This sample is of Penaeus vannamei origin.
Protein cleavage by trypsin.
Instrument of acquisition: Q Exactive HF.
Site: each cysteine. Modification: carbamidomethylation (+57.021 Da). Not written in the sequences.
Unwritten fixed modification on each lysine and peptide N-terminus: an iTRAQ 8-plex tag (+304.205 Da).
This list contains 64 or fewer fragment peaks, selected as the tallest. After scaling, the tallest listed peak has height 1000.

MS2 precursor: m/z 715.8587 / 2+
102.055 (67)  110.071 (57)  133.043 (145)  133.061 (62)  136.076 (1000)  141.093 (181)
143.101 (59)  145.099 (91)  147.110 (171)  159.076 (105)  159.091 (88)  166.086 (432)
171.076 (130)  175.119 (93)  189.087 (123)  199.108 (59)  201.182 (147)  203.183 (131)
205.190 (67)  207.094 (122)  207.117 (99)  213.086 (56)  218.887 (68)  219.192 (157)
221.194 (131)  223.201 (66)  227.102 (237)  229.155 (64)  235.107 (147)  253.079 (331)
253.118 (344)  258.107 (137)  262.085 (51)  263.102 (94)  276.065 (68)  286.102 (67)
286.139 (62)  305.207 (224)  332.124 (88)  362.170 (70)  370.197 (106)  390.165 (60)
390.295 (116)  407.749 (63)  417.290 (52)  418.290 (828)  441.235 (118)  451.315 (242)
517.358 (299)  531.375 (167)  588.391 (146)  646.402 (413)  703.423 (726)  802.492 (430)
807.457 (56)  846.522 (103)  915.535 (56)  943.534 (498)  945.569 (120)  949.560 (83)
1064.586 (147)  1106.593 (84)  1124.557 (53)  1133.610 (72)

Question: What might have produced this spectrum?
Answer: LVADVFDCTS
Posterior probability: 99%

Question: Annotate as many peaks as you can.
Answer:
mz,ion
133.043,immonium C(cam)
189.087,y2-H2O
207.094,y2
286.139,int. VAD
305.207,cleaved tag
362.170,int. DVF
390.295,a1
418.290,b1
517.358,b2
588.391,b3
703.423,b4
802.492,b5
949.560,b6
1064.586,b7